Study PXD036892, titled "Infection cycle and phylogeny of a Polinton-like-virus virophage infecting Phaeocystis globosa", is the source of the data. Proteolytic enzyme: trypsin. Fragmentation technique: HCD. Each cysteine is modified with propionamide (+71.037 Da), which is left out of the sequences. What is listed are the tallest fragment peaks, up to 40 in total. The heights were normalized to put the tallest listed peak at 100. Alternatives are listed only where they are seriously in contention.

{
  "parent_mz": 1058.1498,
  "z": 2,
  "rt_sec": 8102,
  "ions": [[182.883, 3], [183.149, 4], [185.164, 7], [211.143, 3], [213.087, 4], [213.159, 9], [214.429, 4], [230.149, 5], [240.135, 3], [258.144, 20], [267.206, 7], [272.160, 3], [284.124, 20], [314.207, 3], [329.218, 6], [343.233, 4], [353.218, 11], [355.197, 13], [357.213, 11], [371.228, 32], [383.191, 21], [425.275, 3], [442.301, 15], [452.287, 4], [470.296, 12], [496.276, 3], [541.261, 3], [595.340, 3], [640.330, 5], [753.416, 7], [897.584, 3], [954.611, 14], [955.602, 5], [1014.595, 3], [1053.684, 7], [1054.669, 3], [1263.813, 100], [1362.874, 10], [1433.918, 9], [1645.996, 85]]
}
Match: IVTGVPDAVPIVGGLIVQVLR
Estimated confidence: 99%
PTMs: none; Theoretical neutral mass: 2114.2827 Da; Bonds covered: 10 of 20; Protein match: Cytochrome b6 (petB, G9FI88); Residues: 150-170; Neutral mass: 2114.285 Da; Residues whose order the peaks leave open: I1-V2, P6-D7, P10-I11, G14-R21
Peaks accounted for: int. PI-CO = 183.149; a2 = 185.164; int. PI = 211.143; int. PD = 213.087; b2 = 213.159; int. VTG-H2O = 240.135; int. VTG = 258.144; int. PDA = 284.124; b3 = 314.207; a4 = 343.233; b4-H2O = 353.218; int. TGVP = 355.197; int. VTGV = 357.213; b4 = 371.228; int. VPDA = 383.191; a5 = 442.301; b5-H2O = 452.287; b5 = 470.296; b8 = 753.416; y8 = 897.584; y9 = 954.611; y10 = 1053.684; y12 = 1263.813; y13 = 1362.874; y14 = 1433.918; y16 = 1645.996